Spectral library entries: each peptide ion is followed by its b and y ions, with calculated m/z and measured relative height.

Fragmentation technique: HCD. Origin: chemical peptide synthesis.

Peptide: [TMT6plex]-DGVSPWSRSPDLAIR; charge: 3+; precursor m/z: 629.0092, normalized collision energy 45
(175.119 1000) y1+
(288.203 150) y2+
(342.706 20) y6++
(345.197 200) b1+
(359.240 60) y3+
(402.219 330) b2+
(472.324 620) y4+
(501.287 410) b3+
(557.796 80) b8++
(588.319 620) b4+
(601.312 20) b9++
(649.354 30) y11++
(684.404 160) y6+
(707.352 530) b11++
(742.404 30) y13++
(763.894 40) b12++
(770.915 60) y14++
(771.436 180) y7+
(799.412 50) b13++
(871.451 70) b6+
(958.483 40) b7+

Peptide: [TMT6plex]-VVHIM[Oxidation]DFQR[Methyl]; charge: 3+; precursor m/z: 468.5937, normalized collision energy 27
(189.135 110) y1+
(283.187 1000) b3++
(317.193 40) y2+
(329.239 80) b1+
(339.729 290) b4++
(363.666 50) y5++
(413.246 240) b5++
(420.208 410) y6++
(428.307 540) b2+
(464.262 260) y3+
(470.760 210) b6++
(488.737 60) y7++
(538.271 20) y8++
(544.294 40) b7++
(565.366 990) b3+
(579.289 390) y4+
(608.323 40) b8++
(678.450 30) b4+
(726.324 350) y5+
(839.408 70) y6+

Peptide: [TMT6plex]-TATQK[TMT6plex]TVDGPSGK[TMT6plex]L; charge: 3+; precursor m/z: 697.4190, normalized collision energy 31
(331.218 56) b1+
(402.255 28) b2+
(494.813 56) b5++
(545.337 83) b6++
(594.871 139) b7++
(631.361 56) b4+
(652.385 1000) b8++
(680.895 83) b9++
(730.466 83) y5+
(787.488 556) y6+
(902.514 111) y7+

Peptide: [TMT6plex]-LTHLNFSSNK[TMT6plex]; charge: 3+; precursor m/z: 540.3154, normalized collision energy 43
(291.184 630) b3++
(343.254 400) b1+
(347.726 150) b4++
(376.276 280) y1+
(404.748 350) b5++
(444.302 1000) b2+
(478.282 50) b6++
(490.319 230) y2+
(577.351 480) y3+
(581.361 980) b3+
(664.383 420) y4+
(694.445 60) b4+
(808.488 40) b5+
(811.451 130) y5+
(925.494 70) y6+

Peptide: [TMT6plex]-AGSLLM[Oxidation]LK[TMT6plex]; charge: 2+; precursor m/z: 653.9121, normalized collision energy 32
(301.207 789) b1+
(358.229 289) b2+
(376.276 1000) y1+
(445.261 500) b3+
(489.360 500) y2+
(558.345 769) b4+
(636.395 192) y3+
(671.429 519) b5+
(749.479 135) y4+
(818.464 135) b6+
(862.563 38) y5+
(931.548 96) b7+
(949.595 77) y6+
(1006.617 154) y7+

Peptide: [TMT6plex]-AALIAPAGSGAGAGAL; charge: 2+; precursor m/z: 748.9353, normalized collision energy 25
(132.102 30) y1+
(203.139 30) y2+
(260.160 40) y3+
(301.207 10) b1+
(331.198 30) y4+
(372.244 30) b2+
(388.219 70) y5+
(459.256 20) y6+
(485.328 80) b3+
(516.278 30) y7+
(598.413 330) b4+
(603.310 10) y8+
(660.331 30) y9+
(669.450 1000) b5+
(766.502 10) b6+
(828.421 110) y11+
(837.540 190) b7+
(894.561 80) b8+
(899.458 40) y12+
(981.593 70) b9+
(1038.615 40) b10+
(1109.652 100) b11+
(1166.673 40) b12+
(1237.710 30) b13+

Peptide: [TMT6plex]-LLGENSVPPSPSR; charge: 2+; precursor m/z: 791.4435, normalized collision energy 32
(175.119 140) y1+
(262.151 10) y2+
(343.254 560) b1+
(359.204 110) y3+
(446.236 20) y4+
(456.338 300) b2+
(513.360 90) b3+
(543.289 90) y5+
(640.341 1000) y6+
(642.402 180) b4+
(739.410 90) y7+
(756.445 120) b5+
(826.442 110) y8+
(843.477 480) b6+
(940.485 200) y9+
(942.546 780) b7+
(1039.599 20) b8+
(1069.527 60) y10+
(1126.549 400) y11+
(1223.683 40) b10+
(1239.633 470) y12+
(1407.768 50) b12+

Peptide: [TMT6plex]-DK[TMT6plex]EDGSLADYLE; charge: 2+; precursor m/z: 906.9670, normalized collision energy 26
(148.060 10) y1+
(261.145 60) y2+
(345.197 80) b1+
(424.208 10) y3+
(545.793 40) b6++
(602.335 100) b7++
(637.853 140) b8++
(695.367 1000) b9++
(776.898 620) b10++
(831.498 10) b3+
(833.440 520) b11++
(867.409 30) y8+
(946.525 100) b4+
(1203.662 20) b7+
(1274.699 20) b8+
(1389.726 30) b9+
(1468.737 10) y11+
(1552.790 10) b10+